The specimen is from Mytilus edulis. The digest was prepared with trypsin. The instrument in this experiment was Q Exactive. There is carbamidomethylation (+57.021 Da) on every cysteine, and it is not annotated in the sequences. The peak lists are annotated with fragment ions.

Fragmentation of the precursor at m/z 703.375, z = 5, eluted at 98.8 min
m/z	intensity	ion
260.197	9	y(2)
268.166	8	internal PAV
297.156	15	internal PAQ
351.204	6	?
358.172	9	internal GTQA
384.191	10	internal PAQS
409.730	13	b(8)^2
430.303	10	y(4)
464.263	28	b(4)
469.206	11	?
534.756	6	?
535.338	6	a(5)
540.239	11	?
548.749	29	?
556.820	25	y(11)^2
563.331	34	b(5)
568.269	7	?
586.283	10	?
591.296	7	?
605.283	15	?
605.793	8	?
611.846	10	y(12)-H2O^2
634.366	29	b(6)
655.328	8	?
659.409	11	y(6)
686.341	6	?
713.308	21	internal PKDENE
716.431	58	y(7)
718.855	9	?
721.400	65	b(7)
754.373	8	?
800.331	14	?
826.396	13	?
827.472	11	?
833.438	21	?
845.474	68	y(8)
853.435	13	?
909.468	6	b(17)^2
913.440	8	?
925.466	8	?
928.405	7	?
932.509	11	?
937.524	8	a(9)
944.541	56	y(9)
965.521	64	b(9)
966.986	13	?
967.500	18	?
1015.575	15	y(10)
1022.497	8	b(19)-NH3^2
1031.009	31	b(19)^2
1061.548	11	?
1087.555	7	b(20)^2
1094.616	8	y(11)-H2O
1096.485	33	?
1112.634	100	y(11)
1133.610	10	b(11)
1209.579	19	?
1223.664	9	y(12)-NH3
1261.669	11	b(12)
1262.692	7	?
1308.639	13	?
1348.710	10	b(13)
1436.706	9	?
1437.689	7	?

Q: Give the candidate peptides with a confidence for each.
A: NVIHVASPFPAQSPKDENEIVQPAVEGTQAVLK
P(correct): 99%

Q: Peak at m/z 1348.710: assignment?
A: m/z 1348.710 is labelled b(13), which refers to the first 13 residues (NVIHVASPFPAQS), charge 1+.

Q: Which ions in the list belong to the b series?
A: b4, b5, b6, b7, b8, b9, b11, b12, b13, b17, b19 and b20.